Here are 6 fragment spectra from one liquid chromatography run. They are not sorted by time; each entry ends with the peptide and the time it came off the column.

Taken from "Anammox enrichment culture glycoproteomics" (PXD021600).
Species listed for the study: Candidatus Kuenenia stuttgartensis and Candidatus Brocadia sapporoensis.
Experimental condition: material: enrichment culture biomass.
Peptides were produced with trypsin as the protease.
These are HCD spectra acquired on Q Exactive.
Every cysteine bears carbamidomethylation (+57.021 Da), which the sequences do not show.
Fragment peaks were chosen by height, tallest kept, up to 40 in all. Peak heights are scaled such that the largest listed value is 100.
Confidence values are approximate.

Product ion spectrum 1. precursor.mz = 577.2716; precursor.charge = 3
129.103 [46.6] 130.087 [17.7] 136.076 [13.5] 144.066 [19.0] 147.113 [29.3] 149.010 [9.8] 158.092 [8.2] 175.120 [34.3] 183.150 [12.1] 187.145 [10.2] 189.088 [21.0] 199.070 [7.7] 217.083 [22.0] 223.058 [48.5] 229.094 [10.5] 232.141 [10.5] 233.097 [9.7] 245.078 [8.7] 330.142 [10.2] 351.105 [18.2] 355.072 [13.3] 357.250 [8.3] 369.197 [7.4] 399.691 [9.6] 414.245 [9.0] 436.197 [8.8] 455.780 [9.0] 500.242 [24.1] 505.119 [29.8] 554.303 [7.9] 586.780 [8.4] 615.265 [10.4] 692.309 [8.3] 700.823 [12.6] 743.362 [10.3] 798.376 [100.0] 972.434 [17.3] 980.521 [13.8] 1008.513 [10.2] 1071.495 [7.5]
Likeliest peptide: DTINNTVNDKDMHGR [secure, 99%]
Assigned peaks:
175.120  y1 +R
232.141  y2 +G
369.197  y3 +H
500.242  y4 +M
615.265  y5 +D
743.362  y6 +K
972.434  y8 +ND
1071.495  y9 +V
586.780  y10 2+ +T
700.823  y12 2+ +NN
217.083  b2 +DT
158.092  y1-NH3
692.309  y12-NH3 2+
199.070  b2-H2O
189.088  a2
330.142  int(NNT)
RT: 23.4 min

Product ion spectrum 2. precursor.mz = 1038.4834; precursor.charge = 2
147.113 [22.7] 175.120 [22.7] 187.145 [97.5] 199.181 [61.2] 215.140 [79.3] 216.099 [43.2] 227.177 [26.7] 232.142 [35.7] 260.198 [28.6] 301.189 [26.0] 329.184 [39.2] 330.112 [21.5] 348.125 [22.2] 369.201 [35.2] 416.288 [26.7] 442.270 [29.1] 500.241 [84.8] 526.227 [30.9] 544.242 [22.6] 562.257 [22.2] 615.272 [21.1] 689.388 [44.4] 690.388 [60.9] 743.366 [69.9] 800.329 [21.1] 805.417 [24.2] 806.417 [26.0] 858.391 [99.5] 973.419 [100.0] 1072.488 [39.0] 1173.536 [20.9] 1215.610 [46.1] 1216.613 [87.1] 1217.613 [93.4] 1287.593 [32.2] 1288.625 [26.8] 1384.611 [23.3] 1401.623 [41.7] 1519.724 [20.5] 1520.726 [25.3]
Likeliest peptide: TLMDTINNTVN[Deamidated]DKDMHGR [secure, 99%]
Assigned peaks:
175.120  y1 +R
232.142  y2 +G
369.201  y3 +H
500.241  y4 +M
615.272  y5 +D
743.366  y6 +K
858.391  y7 +D
973.419  y8 +N[Deamidated]
1072.488  y9 +V
1173.536  y10 +T
1401.623  y12 +NN
215.140  b2 +TL
562.257  b5 +MDT
544.242  b5-H2O
187.145  a2
216.099  int(NT)
329.184  int(TIN)
330.112  int(MDT-H2O)
348.125  int(MDT)
RT: 67.9 min

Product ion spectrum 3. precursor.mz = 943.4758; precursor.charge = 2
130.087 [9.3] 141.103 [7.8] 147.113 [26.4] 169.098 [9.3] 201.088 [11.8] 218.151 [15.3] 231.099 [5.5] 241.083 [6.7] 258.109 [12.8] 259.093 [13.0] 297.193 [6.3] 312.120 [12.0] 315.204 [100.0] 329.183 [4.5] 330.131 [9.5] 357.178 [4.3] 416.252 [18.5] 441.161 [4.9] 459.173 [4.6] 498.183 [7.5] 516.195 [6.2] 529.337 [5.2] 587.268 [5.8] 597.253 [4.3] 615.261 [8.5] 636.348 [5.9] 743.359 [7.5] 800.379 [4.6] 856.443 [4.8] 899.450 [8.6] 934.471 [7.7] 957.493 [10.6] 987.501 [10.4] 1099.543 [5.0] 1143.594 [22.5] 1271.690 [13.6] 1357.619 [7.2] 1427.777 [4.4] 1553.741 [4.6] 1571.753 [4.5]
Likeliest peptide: EEAEGVKGVAEEELTPAK [secure, 99%]
Assigned peaks:
147.113  y1 +K
218.151  y2 +A
315.204  y3 +P
416.252  y4 +T
529.337  y5 +L
987.501  y9
1143.594  y11 +GV
1271.690  y12 +K
636.348  y12 2+
1427.777  y14 +GV
259.093  b2 +EE
330.131  b3 +A
459.173  b4 +E
516.195  b5 +G
615.261  b6 +V
743.359  b7 +K
800.379  b8 +G
899.450  b9 +V
1357.619  b13
1571.753  b15 +LT
130.087  y1-NH3
297.193  y3-H2O
241.083  b2-H2O
312.120  b3-H2O
441.161  b4-H2O
498.183  b5-H2O
597.253  b6-H2O
1553.741  b15-H2O
231.099  a2
587.268  a6
934.471  precursor-H2O 2+
141.103  int(PA-CO)
169.098  int(PA)
201.088  int(EA)
258.109  int(AEG)
357.178  int(AEGV)
RT: 50.0 min

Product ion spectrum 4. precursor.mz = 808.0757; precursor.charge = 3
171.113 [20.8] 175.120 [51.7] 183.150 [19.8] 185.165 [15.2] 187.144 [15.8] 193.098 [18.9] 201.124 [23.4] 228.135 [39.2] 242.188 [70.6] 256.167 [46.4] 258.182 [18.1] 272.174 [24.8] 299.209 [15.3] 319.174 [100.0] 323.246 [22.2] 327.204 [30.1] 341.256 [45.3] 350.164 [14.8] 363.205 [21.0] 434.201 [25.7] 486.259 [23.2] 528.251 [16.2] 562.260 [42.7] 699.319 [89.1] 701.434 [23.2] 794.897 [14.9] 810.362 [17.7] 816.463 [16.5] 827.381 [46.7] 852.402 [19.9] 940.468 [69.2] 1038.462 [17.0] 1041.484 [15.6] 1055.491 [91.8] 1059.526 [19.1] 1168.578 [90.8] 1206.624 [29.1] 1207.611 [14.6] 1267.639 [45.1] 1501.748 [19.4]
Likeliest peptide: LKVAGYSN[Deamidated]SSFVIDLQHQDGSR [secure, 98%]
Assigned peaks:
175.120  y1 +R
319.174  y3 +GS
434.201  y4 +D
562.260  y5 +Q
699.319  y6 +H
350.164  y6 2+
827.381  y7 +Q
940.468  y8 +L
1055.491  y9 +D
528.251  y9 2+
1168.578  y10 +I
1267.639  y11 +V
1501.748  y13 +SF
794.897  y14 2+ +S
852.402  y15 2+ +N[Deamidated]
1041.484  y19 2+
242.188  b2 +LK
341.256  b3 +V
1038.462  y9-NH3
323.246  b3-H2O
171.113  int(VA)
228.135  int(VAG)
299.209  int(KVA)
RT: 76.7 min

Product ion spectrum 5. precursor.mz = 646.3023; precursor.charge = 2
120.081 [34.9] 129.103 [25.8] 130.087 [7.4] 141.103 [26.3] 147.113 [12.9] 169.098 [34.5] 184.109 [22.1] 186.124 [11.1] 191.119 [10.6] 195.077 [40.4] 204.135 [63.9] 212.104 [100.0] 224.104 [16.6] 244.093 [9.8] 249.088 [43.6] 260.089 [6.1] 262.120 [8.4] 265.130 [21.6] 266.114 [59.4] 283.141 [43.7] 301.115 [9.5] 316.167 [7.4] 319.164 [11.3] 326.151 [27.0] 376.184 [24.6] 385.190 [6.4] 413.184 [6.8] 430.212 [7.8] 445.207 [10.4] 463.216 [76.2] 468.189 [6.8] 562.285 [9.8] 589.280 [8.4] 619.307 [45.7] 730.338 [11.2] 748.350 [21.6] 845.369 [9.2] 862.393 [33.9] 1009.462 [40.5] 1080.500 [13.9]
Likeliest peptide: NPAFNEGVSGN[Deamidated]GK [secure, 99%]
Assigned peaks:
147.113  y1 +K
204.135  y2 +G
319.164  y3 +N[Deamidated]
376.184  y4 +G
463.216  y5 +S
562.285  y6 +V
619.307  y7 +G
748.350  y8 +E
862.393  y9 +N
1009.462  y10 +F
1080.500  y11 +A
589.280  y12 2+ +P
212.104  b2 +NP
283.141  b3 +A
430.212  b4 +F
129.103  y1-H2O
130.087  y1-NH3
186.124  y2-H2O
445.207  y5-H2O
730.338  y8-H2O
845.369  y9-NH3
195.077  b2-NH3
265.130  b3-H2O
266.114  b3-NH3
413.184  b4-NH3
184.109  a2
141.103  int(PA-CO)
169.098  int(PA)
244.093  int(NE)
260.089  int(SGN[Deamidated])
262.120  int(FN)
301.115  int(NEG)
316.167  int(PAF)
120.081  imm(F)
RT: 30.3 min

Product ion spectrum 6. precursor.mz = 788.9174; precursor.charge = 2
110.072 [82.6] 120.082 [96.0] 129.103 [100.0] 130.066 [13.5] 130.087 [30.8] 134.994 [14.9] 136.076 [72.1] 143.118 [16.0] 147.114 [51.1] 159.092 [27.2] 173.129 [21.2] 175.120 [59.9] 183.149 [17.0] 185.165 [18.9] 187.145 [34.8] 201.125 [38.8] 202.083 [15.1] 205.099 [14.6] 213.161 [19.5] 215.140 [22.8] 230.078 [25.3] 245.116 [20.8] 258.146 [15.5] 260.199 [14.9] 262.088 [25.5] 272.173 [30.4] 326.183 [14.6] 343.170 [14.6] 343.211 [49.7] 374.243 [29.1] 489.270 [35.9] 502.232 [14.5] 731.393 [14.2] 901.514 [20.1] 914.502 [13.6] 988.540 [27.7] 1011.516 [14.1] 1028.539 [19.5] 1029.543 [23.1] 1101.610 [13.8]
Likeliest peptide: LTNM[Oxidation]LSGILEN[Deamidated]NLK [probable, 90%]; alternatively LTNM[Oxidation]LSGILENN[Deamidated]LK [outside chance, 10%]
These differ only in where the modification sits.
Assigned peaks (top candidate):
147.114  y1 +K
260.199  y2 +L
374.243  y3 +N
489.270  y4 +N[Deamidated]
731.393  y6 +LE
901.514  y8 +GI
988.540  y9 +S
1101.610  y10 +L
215.140  b2 +LT
129.103  y1-H2O
130.087  y1-NH3
187.145  a2
258.146  int(LSG)
RT: 74.9 min